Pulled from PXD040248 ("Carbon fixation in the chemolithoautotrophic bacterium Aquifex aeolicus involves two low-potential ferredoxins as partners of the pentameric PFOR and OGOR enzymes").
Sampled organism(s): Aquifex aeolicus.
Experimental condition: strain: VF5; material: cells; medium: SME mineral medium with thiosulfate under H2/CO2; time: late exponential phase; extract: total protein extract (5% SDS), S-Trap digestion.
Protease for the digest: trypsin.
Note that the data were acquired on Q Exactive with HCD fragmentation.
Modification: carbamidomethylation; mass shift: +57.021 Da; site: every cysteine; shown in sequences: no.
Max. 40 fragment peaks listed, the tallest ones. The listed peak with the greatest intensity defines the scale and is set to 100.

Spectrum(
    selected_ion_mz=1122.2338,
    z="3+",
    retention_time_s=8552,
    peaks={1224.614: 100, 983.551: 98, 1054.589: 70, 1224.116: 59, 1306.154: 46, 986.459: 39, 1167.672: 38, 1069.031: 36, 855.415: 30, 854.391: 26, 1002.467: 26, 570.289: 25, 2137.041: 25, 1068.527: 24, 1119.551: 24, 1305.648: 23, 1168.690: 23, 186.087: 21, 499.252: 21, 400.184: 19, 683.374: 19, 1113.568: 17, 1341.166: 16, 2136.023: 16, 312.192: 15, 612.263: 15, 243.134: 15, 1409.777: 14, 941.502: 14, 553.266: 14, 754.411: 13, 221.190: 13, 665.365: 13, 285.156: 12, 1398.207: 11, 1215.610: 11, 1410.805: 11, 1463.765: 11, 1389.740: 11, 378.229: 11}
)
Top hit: ANVDVAIAYPITPQ(deam)SETMHLVGDLYAQGYVK
ID confidence: very low, 35%
Could also be: ANVDVAIAYPITPQSETMHLVGDLYAQGYVK via the M+1 peak, very low, 10%
Either deamidation, or the instrument picked a heavier isotope.
Measured neutral mass: 3363.680 Da
Peaks accounted for for the first candidate: 186.09 = b2; 285.16 = b3; 312.19 = int. PIT; 400.18 = b4; 499.25 = b5; 553.27 = b6-NH3; 570.29 = b6; 665.37 = y6; 683.37 = b7; 754.41 = b8; 941.50 = y8; 1068.53 = b20-NH3++; 1069.03 = y19++; 1113.57 = y10; 1119.55 = y20++; 1215.61 = y22-H2O++; 1224.61 = y22++; 1306.15 = y23++; 1398.21 = y25++; 2136.02 = b20-NH3; 2137.04 = y19